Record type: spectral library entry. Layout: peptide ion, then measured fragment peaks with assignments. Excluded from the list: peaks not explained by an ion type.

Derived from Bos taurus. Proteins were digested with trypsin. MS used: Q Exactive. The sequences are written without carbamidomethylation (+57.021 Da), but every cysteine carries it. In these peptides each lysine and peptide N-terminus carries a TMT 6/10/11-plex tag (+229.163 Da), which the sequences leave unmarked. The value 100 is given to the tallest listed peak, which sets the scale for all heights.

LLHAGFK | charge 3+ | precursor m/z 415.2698
110.071	100	imm. H
120.081	8	imm. F
209.103	1	HA internal
230.170	21	cleaved tag
251.150	1	LH internal
262.176	2	y2++
297.202	22	b3++
315.259	7	a1
332.722	4	b4++
343.254	29	b1
361.231	4	b5++
376.276	20	y1
394.734	2	y5++
428.343	6	a2
456.338	54	b2
523.344	8	y2
565.402	2	a3
580.366	23	y3
593.397	5	b3
651.402	14	y4
Certainty: high

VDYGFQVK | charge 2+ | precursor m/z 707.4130
101.071	9	imm. Q
120.081	13	imm. F
136.075	29	imm. Y
230.170	100	cleaved tag
301.244	11	a1
329.238	12	b1
376.275	43	y1
444.264	30	b2
475.342	11	y2
603.404	5	y3
607.327	5	b3
664.354	10	b4
783.421	5	a5
807.495	5	y5
811.420	6	b5
939.476	9	b6
970.559	9	y6
1038.542	5	b7
1085.580	8	y7
Certainty: high

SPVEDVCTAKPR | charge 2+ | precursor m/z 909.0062
175.119	6	y1
230.170	100	cleaved tag
272.172	16	y2
289.207	38	a1
317.202	81	b1
485.328	6	a3
513.323	8	b3
530.811	11	y7++
642.364	10	b4
700.470	6	y4
750.905	24	y11++
757.392	33	b5
773.425	7	b10++
801.518	5	y5
899.999	20	p-H2O++
900.494	41	p-NH3++
961.546	7	y6
1060.615	35	y7
1175.643	11	y8
1304.685	12	y9
1500.808	52	y11
Certainty: high

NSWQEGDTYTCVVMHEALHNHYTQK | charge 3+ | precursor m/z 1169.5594
110.071	64	imm. H
136.076	34	imm. Y
230.170	100	cleaved tag
344.213	28	b1
376.275	57	y1
431.243	26	b2
504.334	21	y2
589.322	15	a3
605.381	39	y3
617.324	22	b3
745.381	34	b4
768.443	42	y4
803.917	20	y11++
874.421	29	b5
905.501	40	y5
1019.549	29	y6
1046.471	39	b7
1083.970	25	b16++
1119.507	21	b17++
1147.520	20	b8
1156.606	34	y7
1163.568	20	p-H2O+++
1176.045	15	b18++
1231.084	15	y18++
1340.745	17	y9
1469.764	16	y10
1571.675	13	b11
1670.743	13	b12
1769.803	14	b13
1900.843	14	b14
Certainty: high

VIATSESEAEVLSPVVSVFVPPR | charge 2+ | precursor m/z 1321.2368
175.118	21	y1
230.170	90	cleaved tag
301.243	45	a1
329.238	100	b1
352.198	19	y3-NH3
369.224	71	y3
442.322	65	b2
513.359	46	b3
614.407	24	b4
701.437	12	b5
801.468	14	y7
830.485	26	b6
917.509	10	b7
1046.556	23	b8
1096.651	25	y10
1117.599	13	b9
1183.688	29	y11
1246.637	31	b10
1296.770	26	y12
1312.210	12	p-H2O++
1312.739	17	p-NH3++
1345.698	23	b11
1395.833	17	y13
1458.804	20	b12
1524.870	9	y14
1545.814	16	b13
1595.928	18	y15
1811.978	18	y17
2028.038	11	y19
Certainty: high

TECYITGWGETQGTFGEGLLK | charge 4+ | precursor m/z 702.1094
101.071	7	imm. Q
102.055	9	imm. E
120.081	45	imm. F
133.043	8	imm. C(cam)
136.076	68	imm. Y
159.077	8	TG internal
159.091	67	imm. W
187.071	14	GE internal
216.113	6	GW-CO internal
230.113	9	TQ internal
230.170	35	cleaved tag
244.109	5	GW internal
287.136	6	TQG internal
376.276	100	y1
460.261	11	b2
489.359	84	y2
592.297	6	a3
602.444	10	y3
620.290	38	b3
659.467	32	y4
755.358	15	a4
783.353	51	b4
788.514	6	y5
845.530	19	y6
868.444	6	a5
896.438	27	b5
992.605	8	y7
997.486	13	b6
1054.508	22	b7
Certainty: high